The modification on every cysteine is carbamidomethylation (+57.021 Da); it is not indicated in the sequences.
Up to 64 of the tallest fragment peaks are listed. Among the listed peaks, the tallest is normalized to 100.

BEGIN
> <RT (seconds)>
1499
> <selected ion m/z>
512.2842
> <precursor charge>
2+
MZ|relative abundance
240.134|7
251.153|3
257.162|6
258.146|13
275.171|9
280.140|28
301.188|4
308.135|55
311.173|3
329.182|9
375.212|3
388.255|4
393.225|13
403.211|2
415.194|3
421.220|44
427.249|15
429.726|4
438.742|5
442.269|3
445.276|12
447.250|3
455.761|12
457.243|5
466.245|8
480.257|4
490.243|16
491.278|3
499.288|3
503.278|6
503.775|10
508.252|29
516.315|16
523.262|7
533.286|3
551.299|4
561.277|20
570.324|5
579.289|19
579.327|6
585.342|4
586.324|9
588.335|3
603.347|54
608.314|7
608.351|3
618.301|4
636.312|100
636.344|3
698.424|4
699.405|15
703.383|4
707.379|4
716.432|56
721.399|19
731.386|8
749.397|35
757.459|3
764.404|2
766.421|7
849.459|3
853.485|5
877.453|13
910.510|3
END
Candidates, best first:
1) [Acetyl]-HQLSQLQK [0.99]
Modified residues: acetylation on the N-terminus
Share of listed intensity explained: 77%
Bonds covered: 6 of 7
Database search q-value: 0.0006
Annotation: 257.16 y2-H2O | 258.15 y2-NH3 | 275.17 y2 | 280.14 a2 | 308.14 b2 | 311.17 internal-QLS-H2O | 329.18 internal-QLS | 388.26 y3 | 393.23 a3 | 403.21 b3-H2O | 421.22 b3 | 442.27 internal-LSQL | 457.24 internal-QLSQ | 480.26 a4 | 490.24 b4-H2O | 499.29 y4-NH3 | 503.28 p-H2O(2+) | 503.78 p-NH3(2+) | 508.25 b4 | 516.32 y4 | 585.34 y5-H2O | 586.32 y5-NH3 | 603.35 y5 | 608.31 a5 | 618.30 b5-H2O | 636.31 b5 | 698.42 y6-H2O | 699.41 y6-NH3 | 716.43 y6 | 721.40 a6 | 731.39 b6-H2O | 749.40 b6 | 849.46 a7 | 877.45 b7

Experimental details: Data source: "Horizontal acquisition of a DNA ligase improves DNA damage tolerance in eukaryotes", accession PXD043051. Source organism: Adineta vaga. Experimental condition: material: whole animal soluble protein extract. The proteins had been digested by trypsin. Source instrument: timsTOF Pro.